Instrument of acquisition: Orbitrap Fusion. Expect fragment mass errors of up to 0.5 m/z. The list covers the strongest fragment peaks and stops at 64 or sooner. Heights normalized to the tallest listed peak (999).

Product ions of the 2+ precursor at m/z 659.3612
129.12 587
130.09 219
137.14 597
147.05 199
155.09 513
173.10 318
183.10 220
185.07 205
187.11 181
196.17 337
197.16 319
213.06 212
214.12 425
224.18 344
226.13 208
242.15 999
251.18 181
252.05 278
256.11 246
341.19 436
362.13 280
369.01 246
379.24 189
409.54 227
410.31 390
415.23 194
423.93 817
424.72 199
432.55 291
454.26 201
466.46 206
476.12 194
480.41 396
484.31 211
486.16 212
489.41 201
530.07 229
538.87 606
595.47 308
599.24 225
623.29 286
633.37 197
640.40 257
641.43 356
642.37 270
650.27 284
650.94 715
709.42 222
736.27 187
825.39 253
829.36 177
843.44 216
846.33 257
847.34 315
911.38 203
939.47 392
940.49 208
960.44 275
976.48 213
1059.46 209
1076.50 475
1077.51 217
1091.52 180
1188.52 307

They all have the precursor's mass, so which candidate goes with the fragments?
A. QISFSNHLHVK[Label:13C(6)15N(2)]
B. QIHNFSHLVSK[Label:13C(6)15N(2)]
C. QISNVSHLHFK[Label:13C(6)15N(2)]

Selected: B, QIHNFSHLVSK[Label:13C(6)15N(2)]. The b and y ion matches total 7 for A, 13 for B and 5 for C.

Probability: 99%
Fragment ions: 137.14: y1-H2O, 155.09: y1, 214.12: a2, 242.15: y2 or b2, 341.19: y3, 362.13: b3-NH3, 379.24: b3, 454.26: y4, 476.12: b4-NH3, 489.41: b8++, 538.87: y9++ or b9++, 595.47: y10++, 623.29: b5-NH3, 640.40: b5, 650.27: parent-H2O++, 825.39: y7, 846.33: b7-H2O, 847.34: b7-NH3, 939.47: y8, 940.49: y8 isotope, 960.44: b8-NH3, 1059.46: b9-NH3, 1076.50: y9, 1077.51: y9 isotope